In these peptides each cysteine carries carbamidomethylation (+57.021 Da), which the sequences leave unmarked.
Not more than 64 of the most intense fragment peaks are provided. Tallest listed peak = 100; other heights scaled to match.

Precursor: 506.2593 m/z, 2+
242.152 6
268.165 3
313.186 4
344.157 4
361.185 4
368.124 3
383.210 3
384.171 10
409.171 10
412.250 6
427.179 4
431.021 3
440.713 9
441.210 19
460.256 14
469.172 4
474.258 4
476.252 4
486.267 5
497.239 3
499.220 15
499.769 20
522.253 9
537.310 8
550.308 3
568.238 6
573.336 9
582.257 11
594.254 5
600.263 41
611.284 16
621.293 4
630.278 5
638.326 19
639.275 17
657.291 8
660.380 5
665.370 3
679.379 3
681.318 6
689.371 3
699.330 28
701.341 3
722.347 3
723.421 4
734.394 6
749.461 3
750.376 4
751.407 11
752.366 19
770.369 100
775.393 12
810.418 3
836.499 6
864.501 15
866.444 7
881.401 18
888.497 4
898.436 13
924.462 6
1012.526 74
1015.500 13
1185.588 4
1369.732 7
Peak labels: 499.220 = y4, 600.263 = y5 +T, 699.330 = y6 +V, 770.369 = y7 +A, 898.436 = y8 +Q, 242.152 = b2 +LQ, 313.186 = b3 +A, 412.250 = b4 +V, 440.713 = b8++, 582.257 = y5-H2O, 681.318 = y6-H2O, 752.366 = y7-H2O, 881.401 = y8-NH3, 441.210 = y8-NH3++, 469.172 = TDDH internal
Rank 1: LQAVTDDHI 0.99
Modified residues: none | Chemical formula: C43H70N12O16 | Calculated mass: 1010.5033 Da | Termini: one end was not made by the enzyme | Residues whose order the peaks leave open: D6-H8

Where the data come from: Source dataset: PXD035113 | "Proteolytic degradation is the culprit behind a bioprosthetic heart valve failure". The sample comes from Homo sapiens. The peptides come from proteins digested with trypsin. Acquisition instrument: maXis.